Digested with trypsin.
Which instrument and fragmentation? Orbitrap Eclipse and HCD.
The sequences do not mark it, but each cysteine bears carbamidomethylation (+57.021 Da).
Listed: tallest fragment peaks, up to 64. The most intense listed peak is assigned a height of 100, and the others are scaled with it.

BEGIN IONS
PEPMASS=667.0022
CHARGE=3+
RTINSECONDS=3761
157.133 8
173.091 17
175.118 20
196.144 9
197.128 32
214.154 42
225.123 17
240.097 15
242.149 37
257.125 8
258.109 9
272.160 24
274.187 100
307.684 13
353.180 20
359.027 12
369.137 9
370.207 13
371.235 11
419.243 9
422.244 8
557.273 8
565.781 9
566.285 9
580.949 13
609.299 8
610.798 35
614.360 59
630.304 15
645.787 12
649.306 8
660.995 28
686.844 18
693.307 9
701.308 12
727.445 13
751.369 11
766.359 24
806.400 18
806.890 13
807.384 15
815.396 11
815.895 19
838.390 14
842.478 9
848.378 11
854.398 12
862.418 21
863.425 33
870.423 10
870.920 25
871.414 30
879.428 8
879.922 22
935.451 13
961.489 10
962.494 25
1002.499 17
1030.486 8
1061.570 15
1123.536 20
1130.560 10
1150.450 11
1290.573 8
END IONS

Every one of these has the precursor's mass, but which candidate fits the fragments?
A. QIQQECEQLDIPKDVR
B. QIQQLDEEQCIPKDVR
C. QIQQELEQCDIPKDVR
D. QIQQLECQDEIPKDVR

Answer: C (QIQQELEQCDIPKDVR).

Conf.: 99%
Ion assignments:
175.118: y1
214.154: a2
225.123: b2-17
240.097: int QE-18
242.149: b2
257.125: int QQ
258.109: int QE
274.187: y2
307.684: y5^2+
353.180: b3-17
370.207: b3
557.273: y9-17^2+
565.781: y9^2+
566.285: y9^2+ isotope
609.299: b5-18
614.360: y5
630.304: y10^2+
660.995: precursor-18^3+
686.844: y11^2+
727.445: y6
751.369: y12^2+
806.890: y13-17^2+
815.396: y13^2+
815.895: y13^2+ isotope
842.478: y7
854.398: b14-18^2+
870.423: y14-18^2+
870.920: y14-17^2+
871.414: y14-17^2+ isotope
879.428: y14^2+
1002.499: y8
1130.560: y9